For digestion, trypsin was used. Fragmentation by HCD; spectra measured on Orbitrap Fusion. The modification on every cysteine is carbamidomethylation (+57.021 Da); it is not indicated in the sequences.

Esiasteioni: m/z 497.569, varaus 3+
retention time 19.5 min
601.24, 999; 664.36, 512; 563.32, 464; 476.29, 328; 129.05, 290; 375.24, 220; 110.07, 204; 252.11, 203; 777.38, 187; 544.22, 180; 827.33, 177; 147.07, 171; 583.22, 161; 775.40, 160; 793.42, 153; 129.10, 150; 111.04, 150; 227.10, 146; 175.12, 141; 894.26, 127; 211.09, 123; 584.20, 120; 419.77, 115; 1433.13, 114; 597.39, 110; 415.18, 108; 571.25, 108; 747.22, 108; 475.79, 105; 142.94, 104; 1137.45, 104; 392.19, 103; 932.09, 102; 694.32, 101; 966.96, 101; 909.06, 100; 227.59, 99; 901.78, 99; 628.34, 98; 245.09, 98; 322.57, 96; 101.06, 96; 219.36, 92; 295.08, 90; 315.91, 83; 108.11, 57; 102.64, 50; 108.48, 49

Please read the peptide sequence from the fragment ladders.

The precursor ion (m/z 497.569, charge 3+) has a neutral mass of 1489.685 Da.

Reading from the C-terminal end, the y series starts at water plus a proton (19.018):
y1 175.12: +156.10 = R
y3 375.24: +200.12 = perhaps L/I + S, or T + V (order unknown)
y4 476.29: +101.05 = T
y5 563.32: +87.03 = S
y6 664.36: +101.04 = T
y7 793.42: +129.06 = E
From the final y ion to the full peptide (MH+): 697.27 = a stretch that the mass alone does not identify

b-ion series, N-terminus onward, starting at 1.007 (a proton):
b2 252.11: +251.10 = perhaps H + N (order unknown)
b3 415.18: +163.07 = Y
b4 544.22: +129.04 = E
b5 601.24: +57.02 = G
b7 827.33: +226.09 = perhaps E + P (order unknown)

The complement of y 793.42 lies 97.04 from b 601.24: P

Putting the steps together: <gap 251.10>YEGPETST<gap 200.12>R. This is not a full sequence.

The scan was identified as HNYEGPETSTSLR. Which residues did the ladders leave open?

251.10 Da is HN, whose residues add up to 251.102.
200.12 Da is SL, whose residues add up to 200.116.
Whole peptide: calculated 1489.680 Da, measured 1489.685.

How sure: 99%
Fragment ions:
175.12  y1 +R
375.24  y3 +SL
476.29  y4 +T
563.32  y5 +S
664.36  y6 +T
793.42  y7 +E
252.11  b2 +HN
415.18  b3 +Y
544.22  b4 +E
601.24  b5 +G
827.33  b7 +PE
775.40  y7-H2O
583.22  b5-H2O
227.10  PE internal
110.07  imm. H